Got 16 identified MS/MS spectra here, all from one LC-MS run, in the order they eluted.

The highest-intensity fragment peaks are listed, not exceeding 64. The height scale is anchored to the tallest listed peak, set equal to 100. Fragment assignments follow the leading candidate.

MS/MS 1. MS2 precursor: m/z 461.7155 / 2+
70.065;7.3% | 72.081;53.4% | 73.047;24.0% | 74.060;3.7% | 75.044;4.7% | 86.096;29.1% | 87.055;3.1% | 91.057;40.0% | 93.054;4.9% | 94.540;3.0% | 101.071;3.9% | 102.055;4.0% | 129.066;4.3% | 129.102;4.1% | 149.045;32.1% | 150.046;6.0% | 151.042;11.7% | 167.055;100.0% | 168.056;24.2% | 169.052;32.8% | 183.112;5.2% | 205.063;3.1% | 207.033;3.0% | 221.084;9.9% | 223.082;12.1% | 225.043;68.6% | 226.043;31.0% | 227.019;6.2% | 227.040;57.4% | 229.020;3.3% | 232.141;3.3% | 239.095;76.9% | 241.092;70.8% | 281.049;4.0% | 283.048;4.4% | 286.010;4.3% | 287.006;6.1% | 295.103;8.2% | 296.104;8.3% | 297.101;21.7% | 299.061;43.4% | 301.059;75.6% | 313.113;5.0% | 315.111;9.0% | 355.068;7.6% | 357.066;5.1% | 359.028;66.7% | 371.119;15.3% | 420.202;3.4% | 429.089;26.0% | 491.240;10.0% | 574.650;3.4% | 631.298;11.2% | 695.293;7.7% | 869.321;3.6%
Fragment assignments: immonium V (72.081), a(2) (101.071), b(2) (129.066), y(2) (232.141), y(4) (420.202), y(5) (491.240), y(7)-CH4SO (631.298), y(7) (695.293)
Call: GAVGM(+15.99)AGMGR, strong

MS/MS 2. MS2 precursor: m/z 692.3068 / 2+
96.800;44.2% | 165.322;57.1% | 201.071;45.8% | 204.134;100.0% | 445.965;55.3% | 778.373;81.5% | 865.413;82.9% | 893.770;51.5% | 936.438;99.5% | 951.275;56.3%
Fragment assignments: y(2) (204.134), y(7) (778.373), y(8) (865.413), y(9) (936.438)
Call: GSSESASVDTC(+57.02)VGK, strong

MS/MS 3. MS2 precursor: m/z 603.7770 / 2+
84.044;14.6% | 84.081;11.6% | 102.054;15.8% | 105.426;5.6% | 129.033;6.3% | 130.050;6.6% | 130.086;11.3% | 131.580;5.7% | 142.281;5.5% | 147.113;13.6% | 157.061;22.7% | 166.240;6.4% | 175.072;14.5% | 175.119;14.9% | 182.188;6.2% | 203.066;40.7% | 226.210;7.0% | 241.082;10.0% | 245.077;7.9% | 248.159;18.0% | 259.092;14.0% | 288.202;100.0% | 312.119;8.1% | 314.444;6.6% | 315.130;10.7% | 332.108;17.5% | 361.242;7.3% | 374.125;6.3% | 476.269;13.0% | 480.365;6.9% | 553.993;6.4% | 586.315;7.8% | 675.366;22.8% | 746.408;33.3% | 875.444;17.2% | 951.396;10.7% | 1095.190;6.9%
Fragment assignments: immonium E-H2O (84.044), immonium K-NH3 (84.081), immonium E (102.054), y(1)-NH3 (130.086), y(1) (147.113), a(2) (175.072), b(2) (203.066), int(EE-H2O) (241.082), int(DE) (245.077), y(2) (248.159), int(EE) (259.092), int(AQD) (315.130), b(3) (332.108), y(3) (361.242), y(4) (476.269), y(5)-H2O (586.315), y(6) (675.366), y(7) (746.408), y(8) (875.444)
Call: SDEEAAQDLTK, very strong

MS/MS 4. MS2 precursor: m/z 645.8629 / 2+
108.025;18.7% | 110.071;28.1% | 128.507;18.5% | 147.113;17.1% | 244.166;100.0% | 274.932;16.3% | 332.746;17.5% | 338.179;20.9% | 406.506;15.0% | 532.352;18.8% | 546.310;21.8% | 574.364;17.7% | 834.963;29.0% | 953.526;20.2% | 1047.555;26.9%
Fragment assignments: immonium H (110.071), y(1) (147.113), y(2) (244.166), b(3) (338.179), y(9) (953.526), b(10) (1047.555)
Call: LSHNQLSGPIPK, strong

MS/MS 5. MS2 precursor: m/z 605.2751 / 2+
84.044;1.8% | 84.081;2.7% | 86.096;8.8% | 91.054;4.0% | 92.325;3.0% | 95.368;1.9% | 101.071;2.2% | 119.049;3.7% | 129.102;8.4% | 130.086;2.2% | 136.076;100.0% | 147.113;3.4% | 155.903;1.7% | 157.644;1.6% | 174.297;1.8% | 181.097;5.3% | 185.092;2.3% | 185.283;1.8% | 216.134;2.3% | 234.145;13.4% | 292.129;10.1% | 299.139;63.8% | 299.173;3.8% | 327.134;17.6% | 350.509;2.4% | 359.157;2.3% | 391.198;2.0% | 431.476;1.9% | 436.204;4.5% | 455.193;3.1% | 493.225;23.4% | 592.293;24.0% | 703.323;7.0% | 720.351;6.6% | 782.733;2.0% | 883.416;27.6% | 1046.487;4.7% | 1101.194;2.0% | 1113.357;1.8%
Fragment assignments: immonium Q-NH3 (84.044), immonium K-NH3 (84.081), immonium Q (101.071), y(1)-H2O (129.102), y(1)-NH3 (130.086), immonium Y (136.076), y(1) (147.113), y(2)-H2O (216.134), y(2) (234.145), int(YQ) (292.129), a(2) (299.139), b(2) (327.134), int(VGSD) (359.157), int(YQV) (391.198), y(4) (436.204), int(YYQ) (455.193), y(5) (493.225), y(6) (592.293), y(7)-NH3 (703.323), y(7) (720.351), y(8) (883.416), y(9) (1046.487)
Call: YYYQVGSDSK, very strong

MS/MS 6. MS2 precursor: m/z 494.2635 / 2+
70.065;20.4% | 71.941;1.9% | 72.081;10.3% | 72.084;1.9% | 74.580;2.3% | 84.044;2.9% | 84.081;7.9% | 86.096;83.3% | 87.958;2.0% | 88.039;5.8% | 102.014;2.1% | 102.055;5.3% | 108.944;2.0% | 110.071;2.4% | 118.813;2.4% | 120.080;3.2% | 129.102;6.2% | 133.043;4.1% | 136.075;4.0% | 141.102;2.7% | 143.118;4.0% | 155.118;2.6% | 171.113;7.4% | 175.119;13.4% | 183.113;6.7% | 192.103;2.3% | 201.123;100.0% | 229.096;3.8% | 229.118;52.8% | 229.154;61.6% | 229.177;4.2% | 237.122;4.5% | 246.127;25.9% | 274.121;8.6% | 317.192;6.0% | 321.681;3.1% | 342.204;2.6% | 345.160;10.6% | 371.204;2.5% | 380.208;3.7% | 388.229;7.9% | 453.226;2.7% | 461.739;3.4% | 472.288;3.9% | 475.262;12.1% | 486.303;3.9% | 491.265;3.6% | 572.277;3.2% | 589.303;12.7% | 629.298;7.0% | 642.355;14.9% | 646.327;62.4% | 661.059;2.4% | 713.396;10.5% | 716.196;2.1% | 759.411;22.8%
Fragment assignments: immonium L/I (86.096), a(1) (88.039), int(LG-CO) (143.118), int(LG) (171.113), y(1) (175.119), a(2) (201.123), b(2) (229.118), y(3) (317.192), b(3) (342.204), y(4)-NH3 (371.204), y(8)^2+ (380.208), y(4) (388.229), y(5) (475.262), y(6)-NH3 (572.277), y(6) (589.303), y(7)-NH3 (629.298), y(7) (646.327), y(8) (759.411)
Call: DLLGNSAAAR, very strong

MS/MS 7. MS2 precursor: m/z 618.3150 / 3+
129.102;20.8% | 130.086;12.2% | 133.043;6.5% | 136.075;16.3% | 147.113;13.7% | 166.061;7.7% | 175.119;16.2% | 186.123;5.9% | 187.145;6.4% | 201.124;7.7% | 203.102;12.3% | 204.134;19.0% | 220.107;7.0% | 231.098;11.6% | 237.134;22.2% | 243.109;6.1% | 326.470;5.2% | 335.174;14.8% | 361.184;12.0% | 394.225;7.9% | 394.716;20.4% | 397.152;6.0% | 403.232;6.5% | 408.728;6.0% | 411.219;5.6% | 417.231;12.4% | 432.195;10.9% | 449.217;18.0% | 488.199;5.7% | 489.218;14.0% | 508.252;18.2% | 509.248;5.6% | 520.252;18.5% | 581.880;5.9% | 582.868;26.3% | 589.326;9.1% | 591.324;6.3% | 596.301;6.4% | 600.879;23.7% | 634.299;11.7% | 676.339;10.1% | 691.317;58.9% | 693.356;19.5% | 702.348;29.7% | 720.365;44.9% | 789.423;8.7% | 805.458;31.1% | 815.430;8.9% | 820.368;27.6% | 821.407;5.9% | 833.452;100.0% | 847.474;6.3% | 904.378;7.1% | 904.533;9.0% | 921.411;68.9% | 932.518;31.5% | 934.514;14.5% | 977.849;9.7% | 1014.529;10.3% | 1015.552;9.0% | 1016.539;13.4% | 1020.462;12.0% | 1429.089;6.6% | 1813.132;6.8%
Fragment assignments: y(1)-H2O (129.102), y(1)-NH3 (130.086), y(1) (147.113), y(2)-H2O (186.123), int(TV) (201.124), int(TE-CO) (203.102), y(2) (204.134), int(TE) (231.098), int(GNA) (243.109), y(3) (335.174), b(7)^2+ (417.231), y(4)-NH3 (432.195), y(4) (449.217), b(4) (520.252), y(6) (634.299), y(7) (691.317), b(6)-H2O (702.348), b(6) (720.365), a(7) (805.458), b(7)-H2O (815.430), y(8) (820.368), b(7) (833.452), y(9)-NH3 (904.378), y(9) (921.411), b(8) (932.518), b(9)-H2O (1015.552), b(9)-NH3 (1016.539)
Call: FRDTVTLVTEGNANMGK, very strong

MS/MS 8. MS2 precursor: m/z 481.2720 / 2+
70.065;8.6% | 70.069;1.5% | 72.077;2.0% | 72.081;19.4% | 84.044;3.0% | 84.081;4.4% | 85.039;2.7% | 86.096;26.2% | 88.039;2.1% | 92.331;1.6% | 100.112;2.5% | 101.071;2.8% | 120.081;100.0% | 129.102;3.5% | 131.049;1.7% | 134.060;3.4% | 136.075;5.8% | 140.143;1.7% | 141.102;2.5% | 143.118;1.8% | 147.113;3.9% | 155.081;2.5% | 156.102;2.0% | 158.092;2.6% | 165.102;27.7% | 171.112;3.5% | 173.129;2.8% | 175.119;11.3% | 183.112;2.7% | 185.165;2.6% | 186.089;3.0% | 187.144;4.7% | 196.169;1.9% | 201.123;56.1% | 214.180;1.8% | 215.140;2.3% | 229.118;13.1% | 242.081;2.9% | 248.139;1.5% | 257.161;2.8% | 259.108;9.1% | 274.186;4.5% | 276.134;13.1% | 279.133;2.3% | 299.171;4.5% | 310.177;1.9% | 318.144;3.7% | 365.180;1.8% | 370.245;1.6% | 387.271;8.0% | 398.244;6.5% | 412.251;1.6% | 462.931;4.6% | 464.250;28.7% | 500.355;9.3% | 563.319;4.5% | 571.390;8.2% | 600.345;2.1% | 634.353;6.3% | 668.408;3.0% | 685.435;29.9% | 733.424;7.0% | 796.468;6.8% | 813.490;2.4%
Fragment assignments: immonium P (70.065), immonium V (72.081), immonium K-NH3 (84.081), immonium L/I (86.096), a(1) (88.039), y(1)-H2O (129.102), immonium Y (136.075), y(1) (147.113), a(2) (201.123), b(2) (229.118), y(2) (310.177), int(PGY) (318.144), y(4) (464.250), y(5) (563.319), y(6) (634.353), y(7) (733.424)
Call: DIVAVPGYK, very strong

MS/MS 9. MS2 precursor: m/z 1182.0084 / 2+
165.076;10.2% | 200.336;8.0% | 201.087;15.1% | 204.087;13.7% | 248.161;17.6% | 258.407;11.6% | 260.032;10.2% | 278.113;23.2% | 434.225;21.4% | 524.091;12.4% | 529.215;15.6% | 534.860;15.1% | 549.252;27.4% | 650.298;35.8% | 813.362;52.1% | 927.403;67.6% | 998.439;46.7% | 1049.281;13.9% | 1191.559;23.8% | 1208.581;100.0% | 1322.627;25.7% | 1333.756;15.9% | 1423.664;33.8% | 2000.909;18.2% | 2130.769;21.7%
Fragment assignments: b(2) (201.087), y(2) (248.161), int(YN) (278.113), y(4) (434.225), y(5) (549.252), y(6) (650.298), y(7) (813.362), y(8) (927.403), y(9) (998.439), y(11)-NH3 (1191.559), y(11) (1208.581), y(12) (1322.627), y(13) (1423.664)
Call: EAYNSC(+57.02)NTTNPLANYTDGETK, very strong

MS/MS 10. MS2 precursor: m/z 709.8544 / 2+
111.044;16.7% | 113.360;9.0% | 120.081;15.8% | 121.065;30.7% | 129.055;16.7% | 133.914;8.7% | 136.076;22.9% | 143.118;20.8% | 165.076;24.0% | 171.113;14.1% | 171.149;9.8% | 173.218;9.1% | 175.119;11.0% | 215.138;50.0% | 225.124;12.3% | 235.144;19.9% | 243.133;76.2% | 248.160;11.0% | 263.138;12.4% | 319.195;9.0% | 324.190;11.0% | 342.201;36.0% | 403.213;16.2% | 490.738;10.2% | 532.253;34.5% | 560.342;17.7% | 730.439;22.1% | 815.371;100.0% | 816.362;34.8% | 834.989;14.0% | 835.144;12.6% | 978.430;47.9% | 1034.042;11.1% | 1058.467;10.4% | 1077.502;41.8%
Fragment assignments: immonium Y (136.076), y(1) (175.119), a(2) (215.138), b(2)-H2O (225.124), int(VY-CO) (235.144), b(2) (243.133), int(VY) (263.138), b(3)-H2O (324.190), b(3) (342.201), y(3) (403.213), y(4) (532.253), y(7) (815.371), y(8) (978.430), y(9) (1077.502)
Call: ELVVYPADEPMR, very strong

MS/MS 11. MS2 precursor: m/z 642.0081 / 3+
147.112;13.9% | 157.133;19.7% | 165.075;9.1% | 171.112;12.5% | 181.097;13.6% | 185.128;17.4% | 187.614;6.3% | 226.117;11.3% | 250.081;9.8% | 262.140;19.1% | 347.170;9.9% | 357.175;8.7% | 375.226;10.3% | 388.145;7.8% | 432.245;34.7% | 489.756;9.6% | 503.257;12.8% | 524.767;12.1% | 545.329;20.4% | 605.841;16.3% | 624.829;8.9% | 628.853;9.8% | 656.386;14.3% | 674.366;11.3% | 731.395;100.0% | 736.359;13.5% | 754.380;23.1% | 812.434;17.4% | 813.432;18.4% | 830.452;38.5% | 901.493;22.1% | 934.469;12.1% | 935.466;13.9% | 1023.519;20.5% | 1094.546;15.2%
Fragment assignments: y(1) (147.112), int(AV) (171.112), y(2) (262.140), int(AVGE) (357.175), y(3) (375.226), y(4) (432.245), b(9)-H2O^2+ (503.257), y(5) (545.329), y(6) (674.366), y(7) (731.395), b(6)-H2O (736.359), b(6) (754.380), y(8)-NH3 (813.432), y(8) (830.452), y(9) (901.493), b(8)-H2O (934.469), b(8)-NH3 (935.466), b(9) (1023.519), b(10) (1094.546)
Call: KFFETTPTAAVGEIGLDK, very strong

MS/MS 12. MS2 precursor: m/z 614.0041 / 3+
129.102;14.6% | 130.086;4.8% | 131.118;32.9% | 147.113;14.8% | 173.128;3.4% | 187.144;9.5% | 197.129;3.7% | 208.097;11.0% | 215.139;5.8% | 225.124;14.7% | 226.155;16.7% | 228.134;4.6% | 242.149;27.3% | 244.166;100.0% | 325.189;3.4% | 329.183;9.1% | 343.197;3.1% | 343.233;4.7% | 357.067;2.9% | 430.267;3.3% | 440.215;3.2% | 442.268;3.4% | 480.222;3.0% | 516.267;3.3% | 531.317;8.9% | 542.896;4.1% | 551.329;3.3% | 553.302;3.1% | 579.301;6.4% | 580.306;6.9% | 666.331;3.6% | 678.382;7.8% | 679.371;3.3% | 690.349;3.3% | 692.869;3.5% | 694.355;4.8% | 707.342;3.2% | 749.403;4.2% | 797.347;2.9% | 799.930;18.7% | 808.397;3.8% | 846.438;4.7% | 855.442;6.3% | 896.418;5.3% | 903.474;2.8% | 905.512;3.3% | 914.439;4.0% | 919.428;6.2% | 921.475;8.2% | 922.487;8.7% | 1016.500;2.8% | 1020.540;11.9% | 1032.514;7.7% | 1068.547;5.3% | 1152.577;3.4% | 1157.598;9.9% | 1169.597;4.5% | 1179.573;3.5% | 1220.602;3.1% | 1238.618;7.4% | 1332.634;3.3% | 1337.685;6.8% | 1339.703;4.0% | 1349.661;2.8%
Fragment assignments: y(1)-H2O (129.102), y(1)-NH3 (130.086), y(1) (147.113), int(TL-CO) (187.144), int(VP) (197.129), int(TL) (215.139), b(2)-NH3 (225.124), y(2)-H2O (226.155), int(LN) (228.134), b(2) (242.149), y(2) (244.166), b(3)-H2O (325.189), int(TLN) (329.183), b(3) (343.197), y(3) (343.233), y(4) (430.267), int(TLNL) (442.268), int(NLHD) (480.222), b(9)-H2O^2+ (516.267), y(5) (531.317), b(5)-NH3 (553.302), y(10)^2+ (579.301), y(6) (678.382), y(12)^2+ (692.869), y(13)^2+ (749.403), y(14)^2+ (799.930), y(15)-NH3^2+ (855.442), y(8) (905.512), y(9) (1020.540), b(9)-NH3 (1032.514), y(10) (1157.598)
Call: LQTLNLHDNLFTSVPK, very strong

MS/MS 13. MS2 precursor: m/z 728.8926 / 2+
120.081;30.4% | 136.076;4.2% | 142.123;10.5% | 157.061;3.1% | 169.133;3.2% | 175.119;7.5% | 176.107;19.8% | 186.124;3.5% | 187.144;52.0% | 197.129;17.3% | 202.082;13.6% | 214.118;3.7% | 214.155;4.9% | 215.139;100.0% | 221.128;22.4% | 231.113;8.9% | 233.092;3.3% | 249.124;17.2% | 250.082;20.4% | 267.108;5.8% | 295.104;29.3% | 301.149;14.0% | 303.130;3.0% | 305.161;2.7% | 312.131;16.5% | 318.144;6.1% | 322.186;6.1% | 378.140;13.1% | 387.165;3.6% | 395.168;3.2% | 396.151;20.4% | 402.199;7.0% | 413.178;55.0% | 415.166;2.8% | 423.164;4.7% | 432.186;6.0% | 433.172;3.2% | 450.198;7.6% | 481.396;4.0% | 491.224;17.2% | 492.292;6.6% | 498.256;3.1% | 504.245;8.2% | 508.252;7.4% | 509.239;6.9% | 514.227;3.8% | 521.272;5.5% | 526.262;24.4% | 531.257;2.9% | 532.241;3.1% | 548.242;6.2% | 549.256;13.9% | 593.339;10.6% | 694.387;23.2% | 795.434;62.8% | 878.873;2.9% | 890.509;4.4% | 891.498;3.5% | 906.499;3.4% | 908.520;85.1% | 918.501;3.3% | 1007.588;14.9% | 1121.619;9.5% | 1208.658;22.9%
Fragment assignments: immonium F (120.081), y(1) (175.119), int(NV-CO) (186.124), int(LT-CO) (187.144), int(LT-H2O) (197.129), int(SN) (202.082), int(NV) (214.118), int(LT) (215.139), a(2) (221.128), b(2)-H2O (231.113), b(2) (249.124), int(SNV) (301.149), int(TSN) (303.130), y(2)-NH3 (305.161), b(3)-H2O (318.144), y(2) (322.186), int(TSNV) (402.199), b(4)-H2O (432.186), b(4)-NH3 (433.172), b(4) (450.198), y(4) (492.292), b(5)-H2O (531.257), b(5)-NH3 (532.241), y(5) (593.339), y(6) (694.387), y(7) (795.434), y(8)-H2O (890.509), y(8)-NH3 (891.498), y(8) (908.520), y(9) (1007.588), y(10) (1121.619), y(11) (1208.658)
Call: FTSNVLTTTGIFR, very strong

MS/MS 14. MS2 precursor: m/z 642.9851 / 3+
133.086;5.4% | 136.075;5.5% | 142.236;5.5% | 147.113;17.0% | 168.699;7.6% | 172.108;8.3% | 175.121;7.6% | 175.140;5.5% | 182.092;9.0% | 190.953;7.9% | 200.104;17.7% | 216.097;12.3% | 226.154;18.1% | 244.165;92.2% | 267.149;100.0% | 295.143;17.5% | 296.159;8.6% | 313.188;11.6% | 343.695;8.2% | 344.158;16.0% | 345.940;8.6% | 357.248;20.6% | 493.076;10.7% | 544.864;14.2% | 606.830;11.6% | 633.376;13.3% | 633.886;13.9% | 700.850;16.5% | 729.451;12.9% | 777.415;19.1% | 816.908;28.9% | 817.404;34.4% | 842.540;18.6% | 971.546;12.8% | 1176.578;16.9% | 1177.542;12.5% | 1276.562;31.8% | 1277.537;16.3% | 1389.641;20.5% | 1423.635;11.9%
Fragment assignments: y(1) (147.113), int(SQ) (216.097), y(2)-H2O (226.154), y(2) (244.165), a(2) (267.149), b(2) (295.143), int(SQQ) (344.158), y(3) (357.248), y(12)-NH3^2+ (700.850), y(7) (777.415), y(14)^2+ (816.908), y(14)^2+ isotope (817.404), y(10) (1176.578)
Call: FFSQQLDHFSFADLPK, strong

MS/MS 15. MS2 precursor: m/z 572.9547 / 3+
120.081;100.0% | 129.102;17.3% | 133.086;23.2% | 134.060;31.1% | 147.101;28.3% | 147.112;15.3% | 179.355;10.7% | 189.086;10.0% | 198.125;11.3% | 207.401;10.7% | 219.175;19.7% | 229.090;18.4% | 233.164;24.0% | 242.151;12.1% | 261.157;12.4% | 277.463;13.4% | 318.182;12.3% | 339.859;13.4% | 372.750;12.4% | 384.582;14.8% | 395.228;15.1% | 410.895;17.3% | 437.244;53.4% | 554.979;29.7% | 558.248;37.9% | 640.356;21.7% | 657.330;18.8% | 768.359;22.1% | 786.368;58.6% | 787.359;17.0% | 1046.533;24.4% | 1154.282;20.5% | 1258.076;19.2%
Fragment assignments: immonium F (120.081), y(1)-H2O (129.102), y(1) (147.112), a(2) (189.086), y(3) (395.228), b(5) (558.248), y(5) (657.330), y(6)-H2O (768.359), y(6) (786.368), y(8) (1046.533)
Call: SENNLIFIEFDTFK, strong

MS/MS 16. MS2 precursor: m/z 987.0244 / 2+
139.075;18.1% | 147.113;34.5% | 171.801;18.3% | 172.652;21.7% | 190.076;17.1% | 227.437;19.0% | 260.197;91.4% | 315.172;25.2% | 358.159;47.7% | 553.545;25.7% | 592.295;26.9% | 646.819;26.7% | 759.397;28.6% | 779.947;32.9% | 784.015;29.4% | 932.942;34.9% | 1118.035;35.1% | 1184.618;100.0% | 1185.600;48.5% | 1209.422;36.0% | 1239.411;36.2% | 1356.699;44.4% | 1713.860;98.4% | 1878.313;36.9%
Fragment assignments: y(1) (147.113), y(2) (260.197), b(3) (358.159), b(10) (1184.618), b(12) (1356.699), b(15) (1713.860)
Call: VEETIRDILDTAIEDIK, strong

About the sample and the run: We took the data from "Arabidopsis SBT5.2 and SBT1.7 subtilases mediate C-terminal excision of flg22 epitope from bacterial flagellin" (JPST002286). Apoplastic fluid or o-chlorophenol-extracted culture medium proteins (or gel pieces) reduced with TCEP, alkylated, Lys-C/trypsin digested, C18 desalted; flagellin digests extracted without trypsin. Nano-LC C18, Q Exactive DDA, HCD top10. The digesting enzyme was trypsin. Data were collected with HCD fragmentation on Q Exactive.